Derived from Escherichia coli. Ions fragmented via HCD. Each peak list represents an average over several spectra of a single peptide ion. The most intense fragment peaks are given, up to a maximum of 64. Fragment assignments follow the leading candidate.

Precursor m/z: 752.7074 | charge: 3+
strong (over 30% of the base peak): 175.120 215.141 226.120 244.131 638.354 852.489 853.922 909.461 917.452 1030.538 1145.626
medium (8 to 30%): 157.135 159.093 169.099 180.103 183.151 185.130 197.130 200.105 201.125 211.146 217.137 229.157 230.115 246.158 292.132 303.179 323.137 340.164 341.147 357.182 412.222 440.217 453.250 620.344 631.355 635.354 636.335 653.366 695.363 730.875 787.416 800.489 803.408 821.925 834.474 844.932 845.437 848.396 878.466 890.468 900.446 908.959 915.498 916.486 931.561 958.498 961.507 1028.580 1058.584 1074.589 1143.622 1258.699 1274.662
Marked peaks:
- y(1) +R, 175.120
- y(2) +Q, 303.179
- y(5) +KAE, 631.355
- y(7) +GD, 803.408
- y(8) +N, 917.452
- y(9) +L, 1030.538
- y(10) +L, 1143.622
- y(11) +M, 1274.662
- y(12)(2+) +W, 730.875
- y(13)(2+) +L, 787.416
- y(14)(2+) +D, 844.932
- y(15)(2+) +Q, 908.959
- y(16)(2+) +V, 958.498
- y(18)(3+) +PA, 695.363
- b(4), 341.147
- b(5) +V, 440.217
- b(4)-H2O, 323.137
- a(5), 412.222
- int(GPA), 226.120
- int(QDL), 357.182
- imm W, 159.093
- y(14)(2+) M+1, 845.437
- y(15)(2+) M+1, 909.461
Suggested sequence: N(+0.98)GPAVQDLWMLLNGDKAEQR [high, 99%]
Chemical formula: C97H154N28O32S
Calculated mass: 2255.1005 Da
Bond coverage: 14 of 19
From protein: Stress response kinase A (srkA, P0C0K3)
Position in protein: 223-242